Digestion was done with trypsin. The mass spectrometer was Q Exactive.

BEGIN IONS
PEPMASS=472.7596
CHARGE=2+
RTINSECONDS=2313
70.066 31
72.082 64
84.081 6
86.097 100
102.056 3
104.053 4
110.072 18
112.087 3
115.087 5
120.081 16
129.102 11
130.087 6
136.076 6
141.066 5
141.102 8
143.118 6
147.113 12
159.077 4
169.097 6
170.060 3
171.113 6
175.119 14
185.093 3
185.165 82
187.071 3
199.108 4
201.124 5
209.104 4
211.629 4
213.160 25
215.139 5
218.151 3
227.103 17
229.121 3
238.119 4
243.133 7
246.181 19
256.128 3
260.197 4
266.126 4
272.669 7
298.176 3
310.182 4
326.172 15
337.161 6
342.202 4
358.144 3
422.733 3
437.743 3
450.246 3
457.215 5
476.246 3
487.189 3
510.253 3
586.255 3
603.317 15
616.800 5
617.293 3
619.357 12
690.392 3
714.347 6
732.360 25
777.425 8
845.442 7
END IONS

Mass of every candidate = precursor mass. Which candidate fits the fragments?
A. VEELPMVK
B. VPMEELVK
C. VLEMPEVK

C, i.e. VLEMPEVK. A count of matched b and y ions gives 4 for A, 5 for B and 7 for C.

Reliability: very strong
Fragment matches: 147.113: y1, 246.181: y2, 603.317: y5, 732.360: y6, 845.442: y7, 213.160: b2, 342.202: b3, 129.102: y1-H2O, 130.087: y1-NH3, 714.347: y6-H2O, 185.165: a2, 199.108: int. PE-CO, 201.124: int. EV-CO, 215.139: int. LE-CO, 227.103: int. PE, 229.121: int. EV, 243.133: int. LE, 326.172: int. PEV, 358.144: int. EMP, 457.215: int. MPEV, 487.189: int. EMPE, 70.066: P immonium, 72.082: V immonium, 84.081: K-NH3 immonium, 86.097: L/I immonium, 102.056: E immonium, 104.053: M immonium